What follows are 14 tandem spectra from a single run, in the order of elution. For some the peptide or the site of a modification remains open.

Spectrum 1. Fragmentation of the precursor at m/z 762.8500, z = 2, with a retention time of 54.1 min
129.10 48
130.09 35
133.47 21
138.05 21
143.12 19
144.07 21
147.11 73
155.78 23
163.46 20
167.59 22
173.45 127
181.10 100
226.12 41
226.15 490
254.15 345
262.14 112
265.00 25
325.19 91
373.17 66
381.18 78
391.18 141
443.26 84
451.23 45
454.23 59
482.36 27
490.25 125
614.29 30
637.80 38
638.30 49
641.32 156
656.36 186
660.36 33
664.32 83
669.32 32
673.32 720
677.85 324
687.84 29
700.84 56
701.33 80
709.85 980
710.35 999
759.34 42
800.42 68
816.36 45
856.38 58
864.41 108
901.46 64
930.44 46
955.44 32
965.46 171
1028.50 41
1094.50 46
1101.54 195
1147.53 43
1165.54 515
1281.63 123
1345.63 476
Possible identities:
- MAVEETGM(+15.99)GIVEDK	0.90
Modified residues: oxidation on M8
Formula: C62H105N15O25S2
Peaks accounted for:
y1 +K	147.11
y2 +D	262.14
y3 +E	391.18
y4 +V	490.25
y6 +GI	660.36
y8 +GM(+15.99)	864.41
y9 +T	965.46
y10 +E	1094.50
y1-H2O	129.10
y1-NH3	130.09
y3-H2O	373.17

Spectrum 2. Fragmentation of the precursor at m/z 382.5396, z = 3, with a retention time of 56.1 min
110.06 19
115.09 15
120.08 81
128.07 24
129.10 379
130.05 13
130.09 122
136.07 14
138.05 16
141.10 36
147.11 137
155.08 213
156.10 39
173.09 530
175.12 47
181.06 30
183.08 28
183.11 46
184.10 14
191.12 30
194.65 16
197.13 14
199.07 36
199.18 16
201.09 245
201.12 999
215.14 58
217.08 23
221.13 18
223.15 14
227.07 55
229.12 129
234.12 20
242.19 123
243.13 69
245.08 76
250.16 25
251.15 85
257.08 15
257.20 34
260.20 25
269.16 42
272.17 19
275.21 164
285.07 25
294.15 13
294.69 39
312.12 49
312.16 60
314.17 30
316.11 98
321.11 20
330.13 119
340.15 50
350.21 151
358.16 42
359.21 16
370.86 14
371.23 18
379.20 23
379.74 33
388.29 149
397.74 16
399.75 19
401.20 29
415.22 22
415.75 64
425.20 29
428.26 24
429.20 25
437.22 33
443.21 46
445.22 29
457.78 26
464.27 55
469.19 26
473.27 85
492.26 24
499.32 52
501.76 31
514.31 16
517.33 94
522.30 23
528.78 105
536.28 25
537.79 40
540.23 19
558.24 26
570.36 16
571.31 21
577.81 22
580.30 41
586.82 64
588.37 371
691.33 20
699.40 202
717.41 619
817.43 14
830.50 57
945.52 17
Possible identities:
- AEDIEAELKK	0.99
Modified residues: none
Formula: C49H84N12O19
Peaks accounted for:
y1 +K	147.11
y2 +K	275.21
y3 +L	388.29
y3^2	194.65
y4 +E	517.33
y5 +A	588.37
y5^2	294.69
y6 +E	717.41
y6^2	359.21
y7 +I	830.50
y7^2	415.75
y8 +D	945.52
y8^2	473.27
b2 +AE	201.09
b3 +D	316.11
b4 +I	429.20
b5 +E	558.24
y1-H2O	129.10
y1-NH3	130.09
y2-H2O	257.20
y4-H2O	499.32
y4-H2O^2	250.16
y5-H2O	570.36
y6-H2O	699.40
y6-H2O^2	350.21
y9-H2O^2	528.78
b2-H2O	183.08
b5-H2O	540.23
a2	173.09
a4	401.20
int(DI-CO)	201.12
int(IE-CO)	215.14
int(ED-CO)	217.08
int(ED-H2O)	227.07
int(DI)	229.12
int(LK)	242.19
int(IE)	243.13
int(ED)	245.08
int(EAE-H2O)	312.12
int(IEA)	314.17
int(EAE)	330.13
int(EDI-H2O)	340.15
int(EDI)	358.16
int(ELK)	371.23
int(IEAE)	443.21

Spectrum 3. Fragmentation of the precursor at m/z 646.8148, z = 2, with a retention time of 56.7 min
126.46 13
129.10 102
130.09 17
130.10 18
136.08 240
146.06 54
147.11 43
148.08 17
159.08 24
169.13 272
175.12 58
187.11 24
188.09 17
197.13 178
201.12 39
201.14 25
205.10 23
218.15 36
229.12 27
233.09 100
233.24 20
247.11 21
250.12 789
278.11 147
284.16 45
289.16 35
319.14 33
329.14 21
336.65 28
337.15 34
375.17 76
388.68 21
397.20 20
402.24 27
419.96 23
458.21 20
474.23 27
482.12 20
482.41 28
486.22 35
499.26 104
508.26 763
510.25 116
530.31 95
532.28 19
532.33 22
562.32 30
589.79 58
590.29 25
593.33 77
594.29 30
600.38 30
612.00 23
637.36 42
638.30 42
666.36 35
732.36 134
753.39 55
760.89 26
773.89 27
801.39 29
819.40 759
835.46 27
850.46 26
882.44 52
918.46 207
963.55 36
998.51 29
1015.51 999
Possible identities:
- NYPVSSDQINR	0.99
Modified residues: none
Formula: C54H85N17O20
Peaks accounted for:
y1 +R	175.12
y2 +N	289.16
y3 +I	402.24
y4 +Q	530.31
y6 +SD	732.36
y7 +S	819.40
y8 +V	918.46
y9 +P	1015.51
y9^2	508.26
y10^2 +Y	589.79
b2 +NY	278.11
b3 +P	375.17
b4 +V	474.23
y7-H2O	801.39
y9-H2O^2	499.26
a2	250.12
precursor-NH3^2	638.30
int(PV-CO)	169.13
int(VS)	187.11
int(PV)	197.13
int(PVS)	284.16
int(PVSSD)	486.22
Imm-Y	136.08

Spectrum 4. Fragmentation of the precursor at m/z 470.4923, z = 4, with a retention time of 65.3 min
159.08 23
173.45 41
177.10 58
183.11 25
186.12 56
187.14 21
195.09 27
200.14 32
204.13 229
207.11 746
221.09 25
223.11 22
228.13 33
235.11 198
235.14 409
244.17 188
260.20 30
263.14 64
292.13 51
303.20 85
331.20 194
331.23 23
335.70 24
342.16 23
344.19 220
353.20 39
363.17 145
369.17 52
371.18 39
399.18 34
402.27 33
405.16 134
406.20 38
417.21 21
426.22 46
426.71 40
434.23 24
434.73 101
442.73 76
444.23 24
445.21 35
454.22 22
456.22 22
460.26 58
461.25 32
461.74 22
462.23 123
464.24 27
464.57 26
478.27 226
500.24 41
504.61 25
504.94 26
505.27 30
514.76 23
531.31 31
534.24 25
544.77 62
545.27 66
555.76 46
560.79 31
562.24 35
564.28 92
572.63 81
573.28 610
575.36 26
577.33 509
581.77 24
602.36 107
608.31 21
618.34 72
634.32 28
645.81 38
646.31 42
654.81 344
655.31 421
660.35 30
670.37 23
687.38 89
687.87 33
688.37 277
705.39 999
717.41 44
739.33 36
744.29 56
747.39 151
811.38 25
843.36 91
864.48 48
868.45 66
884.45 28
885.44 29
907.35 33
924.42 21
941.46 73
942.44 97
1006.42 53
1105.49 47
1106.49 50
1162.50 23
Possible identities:
- YGFHGTSHKFVSAEAIK	0.90
Modified residues: none
Formula: C87H127N23O24
Peaks accounted for:
y2 +IK	260.20
y3 +A	331.23
y5 +AE	531.31
y6 +S	618.34
y7 +V	717.41
y8 +F	864.48
y13^2	687.87
y14^3 +H	504.61
y16^3 +GF	572.63
b2 +YG	221.09
b5 +FHG	562.24
b10^2	581.77
a5	534.24
y14^3 isotope	504.94
y14^3 2nd isotope	505.27
Another precursor seems to contribute: VYGFGHSEEVVGK/3 at m/z 469.90, with y2 204.13, b2 263.14, y3 303.20, y4 402.27, y7 747.39, y8 884.45, y9 941.46, b9 1006.42, b10 1105.49

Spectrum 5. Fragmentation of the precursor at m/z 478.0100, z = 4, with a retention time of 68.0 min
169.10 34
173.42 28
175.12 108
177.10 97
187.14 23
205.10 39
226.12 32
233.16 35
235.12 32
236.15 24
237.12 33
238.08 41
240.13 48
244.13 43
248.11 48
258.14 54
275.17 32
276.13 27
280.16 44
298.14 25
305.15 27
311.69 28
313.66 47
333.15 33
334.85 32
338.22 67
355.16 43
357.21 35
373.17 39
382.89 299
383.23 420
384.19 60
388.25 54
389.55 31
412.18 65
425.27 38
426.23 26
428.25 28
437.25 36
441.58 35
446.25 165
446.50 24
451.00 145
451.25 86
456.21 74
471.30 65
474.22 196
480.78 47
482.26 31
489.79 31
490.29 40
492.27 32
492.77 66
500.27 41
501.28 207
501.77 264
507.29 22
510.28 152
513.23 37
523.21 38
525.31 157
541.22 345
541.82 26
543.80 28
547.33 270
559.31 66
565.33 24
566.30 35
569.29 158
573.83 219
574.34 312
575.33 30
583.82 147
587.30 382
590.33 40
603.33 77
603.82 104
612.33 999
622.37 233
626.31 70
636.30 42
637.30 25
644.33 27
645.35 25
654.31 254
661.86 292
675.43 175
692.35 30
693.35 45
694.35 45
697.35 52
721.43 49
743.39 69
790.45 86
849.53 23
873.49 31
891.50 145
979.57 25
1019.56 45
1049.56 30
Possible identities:
- DKETIVGFQTDKPFKR	0.99
Modified residues: none
Formula: C86H137N23O26
Peaks accounted for:
y1 +R	175.12
y4 +PFK	547.33
y5 +K	675.43
y5^2	338.22
y6 +D	790.45
y7 +T	891.50
y7^2	446.25
y8 +Q	1019.56
y8^2	510.28
y9^2 +F	583.82
y9^3	389.55
y10^2 +G	612.33
y11^2 +V	661.86
y11^3	441.58
b2 +DK	244.13
b3 +E	373.17
b4 +T	474.22
b5 +I	587.30
b7 +VG	743.39
y7-H2O	873.49
y7-H2O^2	437.25
y8-H2O^2	501.28
y8-NH3^2	501.77
y10-H2O^2	603.33
y10-NH3^2	603.82
b2-H2O	226.12
b3-H2O	355.16
b4-H2O	456.21
b5-H2O	569.29
a5	559.31
int(GF-CO)	177.10
int(GF)	205.10
int(KE-H2O)	240.13
int(KE)	258.14
int(FQ)	276.13
int(GFQ)	333.15

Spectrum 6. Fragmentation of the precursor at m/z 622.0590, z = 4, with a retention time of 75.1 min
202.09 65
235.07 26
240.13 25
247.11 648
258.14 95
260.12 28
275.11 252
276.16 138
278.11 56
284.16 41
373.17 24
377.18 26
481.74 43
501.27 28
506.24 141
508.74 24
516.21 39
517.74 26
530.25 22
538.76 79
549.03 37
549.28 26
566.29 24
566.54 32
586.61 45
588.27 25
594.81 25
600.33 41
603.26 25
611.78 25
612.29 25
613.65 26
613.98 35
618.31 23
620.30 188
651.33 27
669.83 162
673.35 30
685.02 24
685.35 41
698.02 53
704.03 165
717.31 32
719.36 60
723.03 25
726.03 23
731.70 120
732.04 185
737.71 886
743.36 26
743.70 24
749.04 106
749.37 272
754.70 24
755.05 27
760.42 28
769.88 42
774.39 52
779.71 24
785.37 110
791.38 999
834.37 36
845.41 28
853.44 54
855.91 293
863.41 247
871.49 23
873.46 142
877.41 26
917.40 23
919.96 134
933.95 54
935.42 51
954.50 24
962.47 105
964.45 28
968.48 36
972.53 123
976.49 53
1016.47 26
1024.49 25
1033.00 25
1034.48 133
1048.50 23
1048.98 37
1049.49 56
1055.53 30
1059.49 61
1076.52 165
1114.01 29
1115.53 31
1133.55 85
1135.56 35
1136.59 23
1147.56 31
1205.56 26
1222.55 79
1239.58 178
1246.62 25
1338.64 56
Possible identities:
- IC[+58.0055]TGTLKGDTVVYNVNKDTEEK	0.90
Peaks accounted for:
y2 +EK	276.16
y4 +TE	506.24
y6 +KD	749.37
y7 +N	863.41
y8 +V	962.47
y8^2	481.74
y9 +N	1076.52
y9^2	538.76
y10 +Y	1239.58
y10^2	620.30
y11 +V	1338.64
y11^2	669.83
y12^2 +V	719.36
y13^2 +T	769.88
y15^2 +GD	855.91
y16^2 +K	919.96
y16^3	613.65
y17^2 +L	976.49
y17^3	651.33
y18^3 +T	685.02
y19^2 +G	1055.53
y19^3	704.03
y20^3 +T	737.71
y21^3 +C[+58.0055]	791.38
b2 +IC[+58.0055]	275.11
b10	1048.50
b11 +V	1147.56
b12 +V	1246.62
y2-H2O	258.14
y5-H2O	603.26
y7-H2O	845.41
y9-NH3	1059.49
y9-NH3^2	530.25
y10-NH3	1222.55
y10-NH3^2	611.78
b5-H2O	516.21
a2	247.11
int(TGT)	260.12
int(YN)	278.11
int(GDTV)	373.17
int(VYN)	377.18
y10-NH3^2 isotope	612.29
y16^3 isotope	613.98
y18^3 isotope	685.35

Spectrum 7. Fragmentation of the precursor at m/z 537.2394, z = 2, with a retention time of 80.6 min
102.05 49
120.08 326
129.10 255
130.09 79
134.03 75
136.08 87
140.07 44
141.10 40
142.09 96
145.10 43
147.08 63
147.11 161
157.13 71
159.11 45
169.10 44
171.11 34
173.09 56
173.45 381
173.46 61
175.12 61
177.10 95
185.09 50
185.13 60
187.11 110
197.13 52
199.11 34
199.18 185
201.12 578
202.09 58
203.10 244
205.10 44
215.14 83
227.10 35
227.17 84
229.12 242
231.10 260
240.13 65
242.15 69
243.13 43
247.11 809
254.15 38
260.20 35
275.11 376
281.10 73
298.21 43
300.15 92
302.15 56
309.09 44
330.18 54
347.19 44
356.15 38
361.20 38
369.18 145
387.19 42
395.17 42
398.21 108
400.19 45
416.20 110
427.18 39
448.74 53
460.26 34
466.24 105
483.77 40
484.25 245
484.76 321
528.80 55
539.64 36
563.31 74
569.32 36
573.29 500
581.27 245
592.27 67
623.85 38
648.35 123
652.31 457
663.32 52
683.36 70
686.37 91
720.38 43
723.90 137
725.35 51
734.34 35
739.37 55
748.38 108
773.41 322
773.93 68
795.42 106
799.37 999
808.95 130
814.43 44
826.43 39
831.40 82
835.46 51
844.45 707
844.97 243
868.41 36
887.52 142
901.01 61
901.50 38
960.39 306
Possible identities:
- IC[+58.0055]FADRYQ	0.45
- LC[+58.0055]FADRYQ	0.45
The I/L forms fit the peaks equally well.
Peaks accounted for for the first candidate:
y1 +Q	147.08
y3 +RY	466.24
y4 +D	581.27
y5 +A	652.31
y6 +F	799.37
y6^2	400.19
y7 +C[+58.0055]	960.39
b2 +IC[+58.0055]	275.11
a2	247.11
Imm-F	120.08
Imm-Y	136.08

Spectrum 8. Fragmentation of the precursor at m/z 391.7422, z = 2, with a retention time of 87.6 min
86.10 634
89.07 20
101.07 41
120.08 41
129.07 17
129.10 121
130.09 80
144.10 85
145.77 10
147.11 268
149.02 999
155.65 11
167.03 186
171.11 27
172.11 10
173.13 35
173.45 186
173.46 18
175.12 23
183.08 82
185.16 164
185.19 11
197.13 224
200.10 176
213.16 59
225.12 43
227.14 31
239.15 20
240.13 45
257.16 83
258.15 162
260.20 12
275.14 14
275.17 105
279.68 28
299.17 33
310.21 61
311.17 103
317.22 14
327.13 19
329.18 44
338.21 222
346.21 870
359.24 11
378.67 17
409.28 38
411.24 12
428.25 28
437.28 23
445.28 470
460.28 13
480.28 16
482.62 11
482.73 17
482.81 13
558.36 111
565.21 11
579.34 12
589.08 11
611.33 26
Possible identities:
- (-17.03)-QLLVAQK	0.99
Modified residues: cyclisation to pyroglutamate on the N-terminus
Formula: C36H63N9O10
Peaks accounted for:
y1 +K	147.11
y2 +Q	275.17
y3 +A	346.21
y4 +V	445.28
y5 +L	558.36
y5^2	279.68
b2 +(-17.03)-QL	225.12
b3 +L	338.21
b4 +V	437.28
y1-H2O	129.10
y1-NH3	130.09
y2-H2O	257.16
y2-NH3	258.15
y3-NH3	329.18
y4-NH3	428.25
a2	197.13
a3	310.21
a4	409.28
int(VA)	171.11
int(AQ-CO)	172.11
int(LV-CO)	185.16
int(AQ)	200.10
int(LV)	213.16
int(VAQ)	299.17
Imm-L/I	86.10
Imm-Q	101.07

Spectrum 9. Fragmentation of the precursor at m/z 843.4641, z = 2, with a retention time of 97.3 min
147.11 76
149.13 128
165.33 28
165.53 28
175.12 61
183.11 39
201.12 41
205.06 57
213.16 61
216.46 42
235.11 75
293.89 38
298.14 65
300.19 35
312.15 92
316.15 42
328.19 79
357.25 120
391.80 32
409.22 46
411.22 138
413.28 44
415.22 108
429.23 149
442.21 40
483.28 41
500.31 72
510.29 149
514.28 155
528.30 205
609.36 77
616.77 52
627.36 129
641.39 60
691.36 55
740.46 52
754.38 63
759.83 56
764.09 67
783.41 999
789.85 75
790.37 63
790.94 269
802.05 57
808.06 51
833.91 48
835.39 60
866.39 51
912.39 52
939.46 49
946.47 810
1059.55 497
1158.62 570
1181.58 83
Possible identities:
- VLDTVVIYPTAPQNR	0.99
Modified residues: none
Formula: C76H124N20O23
Peaks accounted for:
y1 +R	175.12
y4 +PQN	514.28
y7 +PTA	783.41
y8 +Y	946.47
y9 +I	1059.55
y10 +V	1158.62
b2 +VL	213.16
b3 +D	328.19
b4 +T	429.23
b5 +V	528.30
b6 +V	627.36
b7 +I	740.46
b4-H2O	411.22
b5-H2O	510.29
b6-H2O	609.36
a3	300.19
a5	500.31
int(TV-H2O)	183.11
int(TV)	201.12
int(DTV-H2O)	298.14
int(DTV)	316.15
int(TVVI)	413.28
int(DTVV)	415.22

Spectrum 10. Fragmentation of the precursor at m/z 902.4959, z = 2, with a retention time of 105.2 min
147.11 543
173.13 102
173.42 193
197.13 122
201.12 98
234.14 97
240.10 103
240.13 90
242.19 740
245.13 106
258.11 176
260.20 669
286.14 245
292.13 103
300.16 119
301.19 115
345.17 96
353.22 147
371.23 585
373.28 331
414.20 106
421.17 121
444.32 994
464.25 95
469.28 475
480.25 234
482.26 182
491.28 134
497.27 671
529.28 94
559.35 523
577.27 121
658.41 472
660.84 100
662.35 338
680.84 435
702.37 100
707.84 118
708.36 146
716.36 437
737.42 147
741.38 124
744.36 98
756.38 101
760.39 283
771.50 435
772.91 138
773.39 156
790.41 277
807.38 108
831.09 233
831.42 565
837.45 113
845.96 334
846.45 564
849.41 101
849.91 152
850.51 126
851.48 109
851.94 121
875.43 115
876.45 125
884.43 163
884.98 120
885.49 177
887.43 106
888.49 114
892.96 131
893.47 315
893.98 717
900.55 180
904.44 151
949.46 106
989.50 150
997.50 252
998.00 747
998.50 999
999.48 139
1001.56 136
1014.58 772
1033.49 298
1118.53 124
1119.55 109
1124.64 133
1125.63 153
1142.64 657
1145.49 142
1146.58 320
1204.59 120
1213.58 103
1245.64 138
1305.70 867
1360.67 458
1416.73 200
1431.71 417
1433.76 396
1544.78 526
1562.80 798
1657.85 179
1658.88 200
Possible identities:
- LKEQYQNEIVDALIK	0.99
Modified residues: none
Formula: C81H134N20O26
Peaks accounted for:
y1 +K	147.11
y2 +I	260.20
y3 +L	373.28
y4 +A	444.32
y5 +D	559.35
y6 +V	658.41
y7 +I	771.50
y8 +E	900.55
y9 +N	1014.58
y10 +Q	1142.64
y11 +Y	1305.70
y12 +Q	1433.76
y13 +E	1562.80
y14^2 +K	845.96
b2 +LK	242.19
b3 +E	371.23
b5 +QY	662.35
b6 +Q	790.41
b8 +NE	1033.49
b9 +I	1146.58
b10 +V	1245.64
b11 +D	1360.67
b11^2	680.84
b12 +A	1431.71
b12^2	716.36
b13 +L	1544.78
b13^2	772.91
y10-H2O	1124.64
y12-NH3	1416.73
y14-NH3^2	837.45
b3-H2O	353.22
b4-NH3	482.26
b7-NH3	887.43
b12-NH3^2	707.84
precursor-NH3^2	893.98
int(EQ-H2O)	240.10
int(EQ)	258.11
int(VDA)	286.14
int(QY)	292.13
int(DAL)	300.16
int(EQY)	421.17
y14^2 isotope	846.45

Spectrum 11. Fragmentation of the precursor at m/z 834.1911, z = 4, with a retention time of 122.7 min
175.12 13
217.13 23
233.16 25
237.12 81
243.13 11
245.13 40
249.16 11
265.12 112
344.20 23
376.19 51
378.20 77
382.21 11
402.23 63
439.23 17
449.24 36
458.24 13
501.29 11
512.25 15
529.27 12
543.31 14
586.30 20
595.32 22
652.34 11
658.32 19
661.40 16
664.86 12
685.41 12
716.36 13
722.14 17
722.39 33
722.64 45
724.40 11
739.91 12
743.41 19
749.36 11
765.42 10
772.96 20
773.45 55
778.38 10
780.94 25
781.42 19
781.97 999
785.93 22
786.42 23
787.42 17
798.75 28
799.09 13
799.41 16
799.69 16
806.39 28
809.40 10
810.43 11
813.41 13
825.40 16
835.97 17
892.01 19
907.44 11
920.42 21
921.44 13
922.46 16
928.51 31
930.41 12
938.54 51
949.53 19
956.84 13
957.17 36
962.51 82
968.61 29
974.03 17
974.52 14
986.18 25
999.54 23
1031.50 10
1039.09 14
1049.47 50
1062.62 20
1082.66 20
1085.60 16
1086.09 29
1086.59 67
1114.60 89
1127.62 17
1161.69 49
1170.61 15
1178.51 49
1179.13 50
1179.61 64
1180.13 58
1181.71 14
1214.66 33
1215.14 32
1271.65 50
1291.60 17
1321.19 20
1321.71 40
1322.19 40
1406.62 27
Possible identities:
- TYIAPFVNAEGPQYLVIEDKFPAGRPALEK	0.90
Modified residues: none
Formula: C156H237N37O44
Peaks accounted for:
y9	938.54
y10 +F	1085.60
y10^2	543.31
y12^2 +DK	664.86
y14^2 +IE	785.93
y16^2 +LV	892.01
y19^2 +PQY	1086.09
y19^3	724.40
y20^2 +G	1114.60
y20^3	743.41
y21^2 +E	1179.13
y21^3	786.42
y22^2 +A	1214.66
y23^2 +N	1271.65
y24^2 +V	1321.19
y26^3 +PF	962.51
y27^3 +A	986.18
b2 +TY	265.12
b3 +I	378.20
b4 +A	449.24
y21-NH3^2	1170.61
a2	237.12
int(PFV)	344.20
int(PFVN)	458.24
y19^2 isotope	1086.59
Another precursor seems to contribute: LFDLEENGYFYTR/2 at m/z 833.89, with y1 175.12, b3 376.19, y3 439.23, y4 586.30, y5 749.36, y7 920.42, y8 1049.47, y9 1178.51, y11 1406.62

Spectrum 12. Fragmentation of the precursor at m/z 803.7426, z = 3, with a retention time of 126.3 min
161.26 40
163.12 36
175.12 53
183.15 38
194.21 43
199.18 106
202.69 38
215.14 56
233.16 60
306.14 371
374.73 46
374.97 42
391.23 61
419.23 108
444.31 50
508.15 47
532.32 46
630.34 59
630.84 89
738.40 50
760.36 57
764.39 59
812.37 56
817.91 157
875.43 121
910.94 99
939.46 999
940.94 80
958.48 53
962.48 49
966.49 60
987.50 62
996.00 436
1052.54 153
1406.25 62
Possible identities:
- TGFILGADC[+58.0055]TLPTEIPYDRIR	0.90
Peaks accounted for:
y1 +R	175.12
y3 +RI	444.31
y10^2	630.34
y13^2 +C[+58.0055]TL	817.91
y14^2 +D	875.43
y15^2 +A	910.94
y16^2 +G	939.46
y17^2 +L	996.00
y18^2 +I	1052.54
b3 +TGF	306.14
b4 +I	419.23
b5 +L	532.32
y17-NH3^2	987.50
a4	391.23
int(TL)	215.14
y10^2 isotope	630.84

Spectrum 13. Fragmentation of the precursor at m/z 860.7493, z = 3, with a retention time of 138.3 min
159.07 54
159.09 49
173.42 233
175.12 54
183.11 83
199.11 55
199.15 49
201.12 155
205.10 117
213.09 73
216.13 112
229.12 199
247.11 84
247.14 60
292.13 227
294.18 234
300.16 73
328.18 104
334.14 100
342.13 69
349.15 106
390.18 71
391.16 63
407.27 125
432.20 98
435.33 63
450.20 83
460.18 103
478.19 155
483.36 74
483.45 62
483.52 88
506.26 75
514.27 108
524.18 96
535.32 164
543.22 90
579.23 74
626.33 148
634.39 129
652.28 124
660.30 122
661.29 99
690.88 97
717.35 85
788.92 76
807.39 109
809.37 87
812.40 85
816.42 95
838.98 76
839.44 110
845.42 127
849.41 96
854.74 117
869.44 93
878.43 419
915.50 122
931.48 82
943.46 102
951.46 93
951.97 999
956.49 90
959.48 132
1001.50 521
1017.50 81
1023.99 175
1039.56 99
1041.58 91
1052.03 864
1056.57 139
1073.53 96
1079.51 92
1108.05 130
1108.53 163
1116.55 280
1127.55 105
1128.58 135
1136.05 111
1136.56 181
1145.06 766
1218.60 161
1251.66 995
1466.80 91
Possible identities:
- SGFGETVFC[+58.0055]QSKPDEYLVQIFK	0.90
Peaks accounted for:
y2 +FK	294.18
y3 +I	407.27
y4 +Q	535.32
y5 +V	634.39
y10	1251.66
y10^2	626.33
y12 +SK	1466.80
y14^2 +C[+58.0055]Q	878.43
y15^2 +F	951.97
y16^2 +V	1001.50
y17^2 +T	1052.03
y18^2 +E	1116.55
y19^2 +G	1145.06
y20^2 +F	1218.60
b3 +SGF	292.13
b4 +G	349.15
b5 +E	478.19
b6 +T	579.23
y13-H2O^2	788.92
y14-H2O^2	869.44
y15-NH3^2	943.46
y18-NH3^2	1108.05
y19-H2O^2	1136.05
b5-H2O	460.18
b7-H2O	660.30
a5	450.20
precursor-H2O^3	854.74
int(TV-H2O)	183.11
int(TV)	201.12
int(GF)	205.10
int(PD)	213.09
int(SK)	216.13
int(VF)	247.14
int(FGE)	334.14
int(PDE)	342.13
int(GFGE)	391.16
int(FC[+58.0055]QS)	524.18
y19-H2O^2 isotope	1136.56

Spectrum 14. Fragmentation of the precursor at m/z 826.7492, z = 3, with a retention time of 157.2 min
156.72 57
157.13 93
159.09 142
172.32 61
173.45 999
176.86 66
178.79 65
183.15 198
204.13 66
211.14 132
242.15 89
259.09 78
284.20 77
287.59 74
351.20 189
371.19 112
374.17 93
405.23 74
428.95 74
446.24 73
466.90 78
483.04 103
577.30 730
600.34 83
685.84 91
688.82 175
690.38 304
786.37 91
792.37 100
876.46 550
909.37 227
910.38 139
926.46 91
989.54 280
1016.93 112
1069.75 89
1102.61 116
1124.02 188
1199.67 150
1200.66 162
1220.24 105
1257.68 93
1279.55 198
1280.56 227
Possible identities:
- IAGEPAGSGGFGYDPILWLPEFGK	0.90
Modified residues: none
Formula: C118H168N26O33
Peaks accounted for:
y2 +GK	204.13
y3 +F	351.20
y5 +PE	577.30
y6 +L	690.38
y7 +W	876.46
y8 +L	989.54
y9 +I	1102.61
y10 +P	1199.67
y10^2	600.34
b3 +IAG	242.15
b4 +E	371.19
b14	1279.55
a2	157.13
int(PI-CO)	183.15
int(PI)	211.14
int(PEF)	374.17
Imm-W	159.09
b14 isotope	1280.56

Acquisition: Conditions of this sample: material: cell lysate; treatment: vehicle (DMSO); time: 4 h. Proteolysis was carried out with trypsin. Source instrument: Orbitrap Fusion.